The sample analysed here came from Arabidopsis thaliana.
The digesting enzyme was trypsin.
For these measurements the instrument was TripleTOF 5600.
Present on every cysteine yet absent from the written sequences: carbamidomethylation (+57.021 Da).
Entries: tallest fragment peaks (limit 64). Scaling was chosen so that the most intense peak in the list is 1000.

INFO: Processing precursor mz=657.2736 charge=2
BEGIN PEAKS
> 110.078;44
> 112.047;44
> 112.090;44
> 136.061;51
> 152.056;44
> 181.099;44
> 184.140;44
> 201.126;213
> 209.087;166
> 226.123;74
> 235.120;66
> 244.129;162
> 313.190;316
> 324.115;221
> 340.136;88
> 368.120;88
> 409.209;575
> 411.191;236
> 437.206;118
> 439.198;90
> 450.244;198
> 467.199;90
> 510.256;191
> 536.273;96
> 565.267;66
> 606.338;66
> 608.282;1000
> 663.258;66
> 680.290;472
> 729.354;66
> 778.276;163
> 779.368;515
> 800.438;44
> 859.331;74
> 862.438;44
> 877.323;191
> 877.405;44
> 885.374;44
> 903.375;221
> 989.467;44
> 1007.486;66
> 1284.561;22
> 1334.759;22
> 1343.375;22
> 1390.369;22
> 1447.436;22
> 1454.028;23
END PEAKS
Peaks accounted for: a2 = 181.099, internal HP = 235.120, y3-H3PO4 = 313.190, b3 = 324.115, internal DDH = 368.120, a4 = 409.209, b4 = 437.206, y4-H3PO4 = 450.244, b5 = 536.273, y5-H3PO4 = 565.267, precursor-H3PO4 2+ = 608.282, y5 = 663.258, y6-H3PO4 = 680.290, y6 = 778.276, y7-H3PO4 = 779.368, y7-H2O = 859.331, b8-H2O = 885.374, b8 = 903.375, y9-H3PO4 = 1007.486
Best candidate: (-17.03)-QPDIVDDHPS(+79.97)K
Conf.: high
Modifications: cyclisation to pyroglutamate on the N-terminus and phosphorylation on S10
Molecular formula: C53H81N14O23P
Calculated mass: 1312.5337 Da
Precursor mass error: -0.8 ppm
Share of listed intensity explained: 67%
Bonds covered: 5 of 10
Measured neutral mass: 1312.533 Da
Order not fixed by the main ion series: Q1-D3, D7-H8, P9-K11